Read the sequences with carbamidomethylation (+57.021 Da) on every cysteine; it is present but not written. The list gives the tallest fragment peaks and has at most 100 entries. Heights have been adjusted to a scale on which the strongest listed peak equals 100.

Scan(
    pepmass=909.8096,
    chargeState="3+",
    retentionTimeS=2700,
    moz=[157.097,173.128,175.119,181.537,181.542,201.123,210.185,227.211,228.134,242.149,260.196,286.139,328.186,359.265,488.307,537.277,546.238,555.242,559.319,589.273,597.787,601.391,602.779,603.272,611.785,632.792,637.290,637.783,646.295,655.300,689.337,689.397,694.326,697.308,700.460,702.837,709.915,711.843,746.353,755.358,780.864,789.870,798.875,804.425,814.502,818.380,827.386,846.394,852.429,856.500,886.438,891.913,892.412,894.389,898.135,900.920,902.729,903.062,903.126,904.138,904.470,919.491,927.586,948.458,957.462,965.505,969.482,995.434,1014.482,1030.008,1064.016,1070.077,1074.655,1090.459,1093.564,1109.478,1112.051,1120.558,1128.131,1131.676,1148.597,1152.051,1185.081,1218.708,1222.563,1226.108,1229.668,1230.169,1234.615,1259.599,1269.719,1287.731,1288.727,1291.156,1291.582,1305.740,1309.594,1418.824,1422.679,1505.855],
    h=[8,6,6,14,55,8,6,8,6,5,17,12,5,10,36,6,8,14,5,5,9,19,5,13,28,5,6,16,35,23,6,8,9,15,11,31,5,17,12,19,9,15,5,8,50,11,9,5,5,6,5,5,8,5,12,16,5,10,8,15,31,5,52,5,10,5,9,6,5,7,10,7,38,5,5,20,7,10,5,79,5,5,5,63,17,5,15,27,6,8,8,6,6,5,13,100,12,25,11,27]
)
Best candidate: GASIAHCPNSNLSLSSGFLNVLEVLK
Conf.: almost certain
Modified residues: only the fixed ones
Elemental formula: C119H195N33O38S
Calculated mass: 2726.4062 Da
Error: +0.3 ppm
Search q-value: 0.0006
Protein match: Guanine deaminase (GDA, Q9Y2T3)
Protein positions: 295-320
Neutral mass: 2726.407 Da
Residues whose order the peaks leave open: G1-H6, P8-S10
Peak identities: 173.128 -> int. SI-CO, 201.123 -> int. SI, 228.134 -> int. NL, 260.196 -> y2, 359.265 -> y3, 488.307 -> y4, 537.277 -> b6, 546.238 -> b11-H2O++, 555.242 -> b11++, 601.391 -> y5, 602.779 -> b12-H2O++, 603.272 -> b12-NH3++, 611.785 -> b12++, 646.295 -> b13-H2O++, 655.300 -> b13++, 697.308 -> b7, 700.460 -> y6, 702.837 -> b14-H2O++, 709.915 -> y13++, 711.843 -> b14++, 746.353 -> b15-H2O++, 755.358 -> b15++, 789.870 -> b16-H2O++, 798.875 -> b16++, 814.502 -> y7, 818.380 -> b17-H2O++, 827.386 -> b17++, 891.913 -> b18-H2O++, 892.412 -> b18-NH3++, 900.920 -> b18++, 904.138 -> parent-NH3+++, 904.470 -> parent-NH3+++ 13C, 927.586 -> y8, 948.458 -> b19-H2O++, 957.462 -> b19++, 995.434 -> b10, 1014.482 -> b20++, 1064.016 -> b21++, 1074.655 -> y9, 1109.478 -> b11, 1112.051 -> b22-NH3++, 1120.558 -> b22++, 1131.676 -> y10, 1185.081 -> b23++, 1218.708 -> y11, 1222.563 -> b12, 1226.108 -> b24-NH3++, 1234.615 -> b24++, 1287.731 -> y12-H2O, 1288.727 -> y12-H2O 13C, 1291.156 -> b25++, 1291.582 -> b13-H2O, 1305.740 -> y12, 1309.594 -> b13, 1418.824 -> y13, 1422.679 -> b14, 1505.855 -> y14

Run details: This one is from Homo sapiens. In situ photo-crosslinking (SDA, UV) of HCT116 cells with a tagged proteasome subunit, followed by pull-down and crosslinking mass spectrometry to map proteasome interactions. These runs are size-exclusion fractions of enriched crosslinked peptides from the 26S proteasome, measured with a BoxCar method. Recorded for this sample: treatment: in situ SDA crosslinking with UV; fraction: SEC fraction 5. Proteins were digested with trypsin. The instrument used was Orbitrap Eclipse.